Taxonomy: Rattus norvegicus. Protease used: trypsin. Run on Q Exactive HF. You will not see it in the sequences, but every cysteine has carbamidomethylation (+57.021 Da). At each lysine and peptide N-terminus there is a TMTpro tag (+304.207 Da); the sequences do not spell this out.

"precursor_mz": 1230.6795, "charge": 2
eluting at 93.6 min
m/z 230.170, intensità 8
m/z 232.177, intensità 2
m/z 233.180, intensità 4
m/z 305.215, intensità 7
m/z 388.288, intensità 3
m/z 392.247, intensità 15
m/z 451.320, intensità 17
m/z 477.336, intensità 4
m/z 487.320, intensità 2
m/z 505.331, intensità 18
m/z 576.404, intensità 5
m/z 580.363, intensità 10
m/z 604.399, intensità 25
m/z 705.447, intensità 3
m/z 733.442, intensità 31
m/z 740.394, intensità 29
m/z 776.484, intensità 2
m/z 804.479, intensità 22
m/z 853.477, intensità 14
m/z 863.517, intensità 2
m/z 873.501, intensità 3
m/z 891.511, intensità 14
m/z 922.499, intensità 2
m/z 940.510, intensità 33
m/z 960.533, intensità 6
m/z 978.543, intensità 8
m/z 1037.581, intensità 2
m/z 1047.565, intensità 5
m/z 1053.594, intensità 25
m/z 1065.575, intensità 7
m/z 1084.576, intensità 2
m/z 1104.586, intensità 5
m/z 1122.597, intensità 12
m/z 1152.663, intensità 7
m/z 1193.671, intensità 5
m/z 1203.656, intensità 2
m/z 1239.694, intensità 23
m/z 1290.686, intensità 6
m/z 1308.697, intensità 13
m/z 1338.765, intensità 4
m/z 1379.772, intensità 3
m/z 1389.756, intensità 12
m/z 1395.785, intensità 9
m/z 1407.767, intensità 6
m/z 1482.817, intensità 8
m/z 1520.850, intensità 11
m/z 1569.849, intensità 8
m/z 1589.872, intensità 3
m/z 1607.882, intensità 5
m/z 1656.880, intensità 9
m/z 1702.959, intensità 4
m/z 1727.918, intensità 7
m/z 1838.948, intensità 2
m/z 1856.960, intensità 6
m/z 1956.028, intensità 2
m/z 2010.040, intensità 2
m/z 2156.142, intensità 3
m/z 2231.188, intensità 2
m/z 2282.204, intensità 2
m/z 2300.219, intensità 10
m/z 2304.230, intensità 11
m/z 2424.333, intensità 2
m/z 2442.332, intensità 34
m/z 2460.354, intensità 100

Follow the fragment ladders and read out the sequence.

Precursor record: m/z 1230.6795 | charge 2+ | neutral mass 2459.344 Da.

In the y series, reading runs from the C-terminus and begins at water plus a proton (19.018):
y1 451.320: +432.302 = K(+304.21)
y2 580.363: +129.043 = E
y3 740.394: +160.031 = C(+57.02)
y4 853.477: +113.083 = L/I
y5 940.510: +87.033 = S
y6 1053.594: +113.084 = L/I
y7 1152.663: +99.069 = V
y8 1239.694: +87.031 = S
y9 1338.765: +99.071 = V
y10 1395.785: +57.020 = G
y11 1482.817: +87.032 = S
y12 1569.849: +87.032 = S
y13 1656.880: +87.031 = S
y14 1727.918: +71.038 = A
y15 1856.960: +129.042 = E
y16 1956.028: +99.068 = V
From: last y ion; to: whole peptide (MH+); difference: 504.32 = a gap (could be L/I + S, or T + V, after taking off the terminal +304.21, in either order)

b series (read from the N-terminus; start 1.007, a proton):
b1 392.247: +391.240 = S with the terminal +304.21
b2 505.331: +113.084 = L/I
b3 604.399: +99.068 = V
b4 733.442: +129.043 = E
b5 804.479: +71.037 = A
b6 891.511: +87.032 = S
b7 978.543: +87.032 = S
b8 1065.575: +87.032 = S
b9 1122.597: +57.022 = G
b11 1308.697: +186.100 = a gap (could be S + V, in either order)
b12 1407.767: +99.070 = V
b13 1520.850: +113.083 = L/I
b14 1607.882: +87.032 = S
b? 2010.040: +402.158 = a gap that this step does not resolve
Step from the last b ion to MH+ less water: 432.30 = K(+304.21)

Result: SLVEASSSGVSVLSLCEK, 2459.344 Da (calculated). The steps do not tell L from I, so the letters chosen there are not shown by the ladders.

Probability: 0.99
Fragment ions:
  305.215 intact tag
  392.247 b_1
  451.320 y_1
  477.336 a_2
  487.320 b_2-H2O
  505.331 b_2
  576.404 a_3
  580.363 y_2
  604.399 b_3
  705.447 a_4
  733.442 b_4
  740.394 y_3
  776.484 a_5
  804.479 b_5
  853.477 y_4
  863.517 a_6
  873.501 b_6-H2O
  891.511 b_6
  922.499 y_5-H2O
  940.510 y_5
  960.533 b_7-H2O
  978.543 b_7
  1037.581 a_8
  1047.565 b_8-H2O
  1053.594 y_6
  1065.575 b_8
  1104.586 b_9-H2O
  1122.597 b_9
  1152.663 y_7
  1203.656 b_10-H2O
  1239.694 y_8
  1290.686 b_11-H2O
  1308.697 b_11
  1338.765 y_9
  1379.772 a_12
  1389.756 b_12-H2O
  1395.785 y_10
  1407.767 b_12
  1482.817 y_11
  1520.850 b_13
  1569.849 y_12
  1589.872 b_14-H2O
  1607.882 b_14
  1656.880 y_13
  1702.959 b_15-H2O
  1727.918 y_14
  1838.948 y_15-H2O
  1856.960 y_15
  1956.028 y_16
  2010.040 b_17
  2460.354 prec